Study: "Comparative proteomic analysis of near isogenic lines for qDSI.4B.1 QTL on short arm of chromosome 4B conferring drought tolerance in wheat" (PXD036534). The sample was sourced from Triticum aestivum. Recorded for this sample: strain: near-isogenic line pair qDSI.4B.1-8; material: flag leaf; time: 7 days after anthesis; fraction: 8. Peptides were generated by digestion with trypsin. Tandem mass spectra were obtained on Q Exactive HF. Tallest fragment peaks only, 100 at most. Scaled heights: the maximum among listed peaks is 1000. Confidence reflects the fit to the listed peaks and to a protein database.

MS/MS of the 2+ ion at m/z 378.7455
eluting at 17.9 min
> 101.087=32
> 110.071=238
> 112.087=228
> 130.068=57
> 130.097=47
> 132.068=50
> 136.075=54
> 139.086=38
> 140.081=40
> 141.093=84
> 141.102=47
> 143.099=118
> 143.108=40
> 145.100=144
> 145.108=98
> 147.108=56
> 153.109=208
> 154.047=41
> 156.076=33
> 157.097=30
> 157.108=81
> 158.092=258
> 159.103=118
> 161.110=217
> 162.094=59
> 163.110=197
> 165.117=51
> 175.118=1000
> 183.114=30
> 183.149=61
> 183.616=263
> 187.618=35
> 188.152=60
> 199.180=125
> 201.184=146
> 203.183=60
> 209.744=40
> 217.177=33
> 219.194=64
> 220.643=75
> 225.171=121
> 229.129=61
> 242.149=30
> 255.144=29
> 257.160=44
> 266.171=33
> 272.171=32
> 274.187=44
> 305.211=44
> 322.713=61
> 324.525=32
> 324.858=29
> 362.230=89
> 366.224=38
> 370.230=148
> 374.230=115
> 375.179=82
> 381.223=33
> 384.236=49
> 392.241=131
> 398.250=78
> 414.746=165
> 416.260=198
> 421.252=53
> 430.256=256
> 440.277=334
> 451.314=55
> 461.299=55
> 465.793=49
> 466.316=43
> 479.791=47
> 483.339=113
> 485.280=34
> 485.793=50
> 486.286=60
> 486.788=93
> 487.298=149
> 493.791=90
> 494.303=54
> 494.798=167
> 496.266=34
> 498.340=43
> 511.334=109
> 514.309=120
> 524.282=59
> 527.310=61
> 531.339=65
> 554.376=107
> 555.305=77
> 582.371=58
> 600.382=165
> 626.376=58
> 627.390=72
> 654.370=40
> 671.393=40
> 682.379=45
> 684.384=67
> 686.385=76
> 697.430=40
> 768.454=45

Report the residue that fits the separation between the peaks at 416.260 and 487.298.
The peaks are 71.038 apart, matching alanine (A) with residue mass 71.037.

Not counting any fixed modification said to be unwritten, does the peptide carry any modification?
No reportable modification.

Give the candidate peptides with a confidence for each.
RLAGLAR (confident, 99%)

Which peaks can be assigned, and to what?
[(112.087, "R-NH3 immonium"), (157.108, "y1-H2O"), (158.092, "y1-NH3"), (175.118, "y1"), (229.129, "y2-NH3"), (242.149, "int(LAG)"), (370.230, "p-NH3^2+"), (381.223, "b4-NH3"), (398.250, "b4"), (416.260, "y4"), (483.339, "a5"), (487.298, "y5"), (494.303, "b5-NH3"), (511.334, "b5"), (554.376, "a6"), (582.371, "b6"), (600.382, "y6")]

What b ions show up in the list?
b4, b5 and b6.

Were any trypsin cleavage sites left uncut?
missed=1; after R1.